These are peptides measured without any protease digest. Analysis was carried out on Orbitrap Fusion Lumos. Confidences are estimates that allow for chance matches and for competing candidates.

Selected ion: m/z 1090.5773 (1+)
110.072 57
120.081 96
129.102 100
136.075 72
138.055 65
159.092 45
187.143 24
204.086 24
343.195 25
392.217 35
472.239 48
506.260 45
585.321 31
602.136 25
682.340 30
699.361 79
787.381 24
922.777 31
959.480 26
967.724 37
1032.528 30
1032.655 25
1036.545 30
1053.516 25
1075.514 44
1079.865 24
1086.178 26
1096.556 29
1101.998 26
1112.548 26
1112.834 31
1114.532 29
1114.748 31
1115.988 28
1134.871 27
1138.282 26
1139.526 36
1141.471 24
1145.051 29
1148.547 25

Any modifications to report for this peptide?
Negative.

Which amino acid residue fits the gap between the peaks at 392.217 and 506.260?
Spacing 114.043 -> asparagine (N), residue mass 114.043.

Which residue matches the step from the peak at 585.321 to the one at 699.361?
gap=114.040; residue=asparagine (N); residue mass=114.043

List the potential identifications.
TQIELNPYL
Reliability: secure

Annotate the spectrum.
b6 699.36
Imm-Y 136.08
b4 472.24
y4 506.26
y3 392.22
b5 585.32
b6-NH3 682.34
b8 959.48
b3 343.20

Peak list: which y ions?
y3 and y4.

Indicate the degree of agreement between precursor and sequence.
Calculated m/z: 1090.5779; error: -0.6 ppm.